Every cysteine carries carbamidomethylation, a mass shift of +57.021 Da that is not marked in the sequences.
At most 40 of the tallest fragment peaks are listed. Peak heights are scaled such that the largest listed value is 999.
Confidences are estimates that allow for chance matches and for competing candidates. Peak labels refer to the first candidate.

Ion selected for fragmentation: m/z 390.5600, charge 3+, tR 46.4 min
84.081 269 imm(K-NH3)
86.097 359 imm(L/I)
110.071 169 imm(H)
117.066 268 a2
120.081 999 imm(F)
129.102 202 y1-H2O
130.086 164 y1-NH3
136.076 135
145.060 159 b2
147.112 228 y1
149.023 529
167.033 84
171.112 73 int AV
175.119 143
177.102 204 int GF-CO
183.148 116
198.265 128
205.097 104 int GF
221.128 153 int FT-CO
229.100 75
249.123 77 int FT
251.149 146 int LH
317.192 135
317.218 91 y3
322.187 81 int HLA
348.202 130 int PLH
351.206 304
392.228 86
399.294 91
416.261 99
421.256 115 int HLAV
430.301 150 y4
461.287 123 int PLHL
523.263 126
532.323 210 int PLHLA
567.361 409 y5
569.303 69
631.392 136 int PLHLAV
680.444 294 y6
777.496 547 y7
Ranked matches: {"SGFTPLHLAVK": 0.99}
Mods: none
Mass error: -1.9 ppm
Matched intensity: 73%
Backbone bonds with an ion: 7 of 10
Measured neutral mass: 1168.658 Da
Residues the ladder does not order: S1-G2, F3-T4, A9-V10

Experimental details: Organism: Schistosoma mansoni. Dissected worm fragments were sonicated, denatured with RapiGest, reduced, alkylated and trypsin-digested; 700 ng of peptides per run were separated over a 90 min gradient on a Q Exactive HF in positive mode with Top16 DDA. Experimental condition: material: esophageal fragment of adult worm; time: adult, 45 days after mouse infection. The proteins were cleaved with trypsin. The instrument used was Q Exactive HF.